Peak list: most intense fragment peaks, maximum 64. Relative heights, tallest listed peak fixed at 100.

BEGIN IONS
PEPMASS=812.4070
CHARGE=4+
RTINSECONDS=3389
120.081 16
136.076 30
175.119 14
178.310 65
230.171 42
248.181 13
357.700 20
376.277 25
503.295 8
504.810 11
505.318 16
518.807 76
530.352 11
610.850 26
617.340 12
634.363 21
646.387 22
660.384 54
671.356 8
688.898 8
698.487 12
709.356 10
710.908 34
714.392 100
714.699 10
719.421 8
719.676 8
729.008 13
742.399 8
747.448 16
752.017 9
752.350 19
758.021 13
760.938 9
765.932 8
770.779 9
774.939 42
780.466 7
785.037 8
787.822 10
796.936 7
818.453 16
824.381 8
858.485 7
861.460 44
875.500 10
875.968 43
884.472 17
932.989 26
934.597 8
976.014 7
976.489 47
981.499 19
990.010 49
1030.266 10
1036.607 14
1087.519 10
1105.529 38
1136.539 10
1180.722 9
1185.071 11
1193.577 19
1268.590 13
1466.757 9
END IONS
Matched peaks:
- 120.081: immonium F
- 136.076: immonium Y
- 175.119: y1
- 230.171: intact tag
- 357.700: y6^2
- 503.295: y4
- 518.807: b6^2
- 610.850: b8^2
- 617.340: y5
- 660.384: b9^2
- 710.908: b10^2
- 714.392: y6
- 765.932: b11-H2O^2
- 774.939: b11^2
- 818.453: b12^2
- 861.460: y7
- 875.968: b13^2
- 932.989: b14^2
- 976.489: y8
- 981.499: b15-NH3^2
- 990.010: b15^2
- 1036.607: b6
- 1087.519: y9-H2O
- 1105.529: y9
- 1185.071: b18-NH3^2
- 1193.577: b18^2
- 1268.590: y10
First choice: [TMT6plex]-SSSTSK[TMT6plex]PSVTQSDNNYEDFPNSQIR - almost certain
Modified residues: a TMT 6/10/11-plex tag on the N-terminus and a TMT 6/10/11-plex tag on K6 | Chemical formula: C131[13C]8H218N36[15N]2O51 | Calculated mass: 3245.5842 Da | Precursor mass error: +4.5 ppm | Intensity explained: 64% | Cleavages seen: 16 of 24 | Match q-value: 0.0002 | Precursor neutral mass: 3245.599 Da

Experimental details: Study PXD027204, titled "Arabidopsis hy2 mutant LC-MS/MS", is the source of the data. Sample: Arabidopsis thaliana. Recorded for this sample: strain: Col-4; material: seedlings; genotype: wild type; medium: half-strength Murashige and Skoog, 1% sucrose, agar; fraction: 5. Digestion protease: trypsin. These are HCD spectra acquired on Orbitrap Fusion Lumos.